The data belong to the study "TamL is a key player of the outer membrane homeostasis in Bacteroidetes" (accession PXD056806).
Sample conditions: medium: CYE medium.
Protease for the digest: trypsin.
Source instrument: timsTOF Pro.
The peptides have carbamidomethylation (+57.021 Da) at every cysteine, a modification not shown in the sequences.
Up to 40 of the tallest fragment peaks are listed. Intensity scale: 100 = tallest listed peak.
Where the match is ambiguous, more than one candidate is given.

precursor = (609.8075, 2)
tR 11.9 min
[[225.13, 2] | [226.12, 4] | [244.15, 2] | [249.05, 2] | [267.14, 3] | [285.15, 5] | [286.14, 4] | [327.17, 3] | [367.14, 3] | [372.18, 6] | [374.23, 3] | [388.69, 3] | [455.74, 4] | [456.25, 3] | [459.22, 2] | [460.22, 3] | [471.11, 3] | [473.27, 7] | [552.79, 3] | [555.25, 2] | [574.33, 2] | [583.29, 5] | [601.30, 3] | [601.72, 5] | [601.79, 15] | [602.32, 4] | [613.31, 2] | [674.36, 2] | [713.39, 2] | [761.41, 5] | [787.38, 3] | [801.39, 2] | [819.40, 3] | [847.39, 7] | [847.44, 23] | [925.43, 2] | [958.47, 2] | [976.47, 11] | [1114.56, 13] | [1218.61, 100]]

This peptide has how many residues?
10 amino acid residues.

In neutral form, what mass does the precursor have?
1217.600 Da, which is the difference m/z − 1.00728 multiplied by 2.

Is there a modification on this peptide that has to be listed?
No modifications to list.

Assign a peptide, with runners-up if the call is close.
NKESWTTPQK (99%)

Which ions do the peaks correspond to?
* 225.13 = b2-H2O
* 226.12 = b2-NH3
* 372.18 = b3
* 456.25 = y4-NH3
* 459.22 = b4
* 473.27 = y4
* 552.79 = y9^2
* 601.30 = prec-NH3^2
* 819.40 = a7
* 847.39 = b7
* 847.44 = y7
* 958.47 = y8-H2O
* 976.47 = y8
* 1218.61 = prec

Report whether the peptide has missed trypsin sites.
1; cleavage was missed after K2.

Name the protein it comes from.
Phenylalanine--tRNA ligase beta subunit (pheT, A0A1M5SIL1), residues 614 to 623.

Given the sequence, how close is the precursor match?
The error is -3.0 ppm relative to the theoretical m/z of 609.8093.